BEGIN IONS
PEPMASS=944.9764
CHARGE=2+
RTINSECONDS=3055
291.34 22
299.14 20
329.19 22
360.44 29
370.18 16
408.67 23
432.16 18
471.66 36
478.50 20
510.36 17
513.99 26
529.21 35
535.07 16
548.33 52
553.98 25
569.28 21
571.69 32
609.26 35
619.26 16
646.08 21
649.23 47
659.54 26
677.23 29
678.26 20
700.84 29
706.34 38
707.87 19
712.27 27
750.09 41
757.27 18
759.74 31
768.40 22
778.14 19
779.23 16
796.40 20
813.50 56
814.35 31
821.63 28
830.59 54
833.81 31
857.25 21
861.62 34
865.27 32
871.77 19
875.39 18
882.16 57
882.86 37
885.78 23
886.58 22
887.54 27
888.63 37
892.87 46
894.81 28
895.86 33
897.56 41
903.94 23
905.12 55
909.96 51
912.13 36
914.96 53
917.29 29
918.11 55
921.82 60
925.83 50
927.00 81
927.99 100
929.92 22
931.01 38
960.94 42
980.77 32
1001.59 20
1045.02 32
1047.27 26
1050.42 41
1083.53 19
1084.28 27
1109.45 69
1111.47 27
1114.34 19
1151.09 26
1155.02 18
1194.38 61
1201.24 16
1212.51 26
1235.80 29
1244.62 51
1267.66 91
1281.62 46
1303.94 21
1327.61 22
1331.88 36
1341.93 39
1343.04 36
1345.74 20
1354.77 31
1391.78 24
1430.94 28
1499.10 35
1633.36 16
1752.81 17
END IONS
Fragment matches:
y4	548.33
y5	677.23
y8 2+	529.21
y10	1267.66
y11	1354.77
y12 2+	706.34
y13 2+	750.09
b6	535.07
b12	1212.51
What it could be:
1) GGIYSGSPLDHQEPYLR [98%]
Molecular formula: C84H125N23O27 | Calculated monoisotopic mass: 1887.9115 Da

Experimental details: Label-free quantitative proteomics of the free-living diazotroph Azotobacter chroococcum grown under nitrogen-fixing (diazotrophic) and/or phosphorus-mobilizing conditions. Cells were sampled at matched growth and consumption rates to compare proteome changes between conditions. The dataset was later reanalysed to test how statistical methods affect functional enrichment. Digestion was done with trypsin. Spectra were acquired by CID fragmentation; the instrument was Orbitrap Fusion. Fragment masses are of low resolution, good to about 0.5 m/z.